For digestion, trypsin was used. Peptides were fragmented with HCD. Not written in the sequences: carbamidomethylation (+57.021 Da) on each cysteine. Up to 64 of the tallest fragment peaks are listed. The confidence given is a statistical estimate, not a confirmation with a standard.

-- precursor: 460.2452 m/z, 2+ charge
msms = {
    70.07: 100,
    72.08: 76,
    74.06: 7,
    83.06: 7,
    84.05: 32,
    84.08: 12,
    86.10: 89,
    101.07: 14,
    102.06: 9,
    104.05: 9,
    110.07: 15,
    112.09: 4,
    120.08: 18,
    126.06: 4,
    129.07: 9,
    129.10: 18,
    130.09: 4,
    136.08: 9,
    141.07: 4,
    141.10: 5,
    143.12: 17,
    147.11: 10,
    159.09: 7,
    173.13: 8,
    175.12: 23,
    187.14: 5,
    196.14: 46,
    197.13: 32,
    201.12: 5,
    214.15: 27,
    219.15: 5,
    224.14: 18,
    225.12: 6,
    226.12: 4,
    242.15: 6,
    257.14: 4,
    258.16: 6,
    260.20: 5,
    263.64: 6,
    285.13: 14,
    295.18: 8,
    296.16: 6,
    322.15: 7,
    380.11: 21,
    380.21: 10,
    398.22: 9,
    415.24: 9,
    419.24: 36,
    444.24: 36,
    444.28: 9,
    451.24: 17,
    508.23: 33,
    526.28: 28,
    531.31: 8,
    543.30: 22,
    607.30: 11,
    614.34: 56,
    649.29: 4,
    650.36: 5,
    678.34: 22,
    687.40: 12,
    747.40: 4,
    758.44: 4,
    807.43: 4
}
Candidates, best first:
  QLAVWM[+15.9949]R	99%
Modifications: oxidation on M6; Chemical formula: C41H66N12O10S; Calculated monoisotopic mass: 918.4746 Da; Precursor error: +1.4 ppm; Cleavages seen: 5 of 6; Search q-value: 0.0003
Fragment annotation: V immonium (72.08) | Q-NH3 immonium (84.05) | L/I immonium (86.10) | a1 (101.07) | M immonium (104.05) | R-NH3 immonium (112.09) | W immonium (159.09) | y1 (175.12) | a2 (214.15) | b2-H2O (224.14) | b2-NH3 (225.12) | b2 (242.15) | y2-CH4SO (258.16) | b3-H2O (295.18) | b3-NH3 (296.16) | y2 (322.15) | y3-CH4SO (444.24) | precursor-H2O 2+ (451.24) | y3 (508.23) | y4-CH4SO (543.30) | y4 (607.30) | y5-CH4SO (614.34) | y5 (678.34)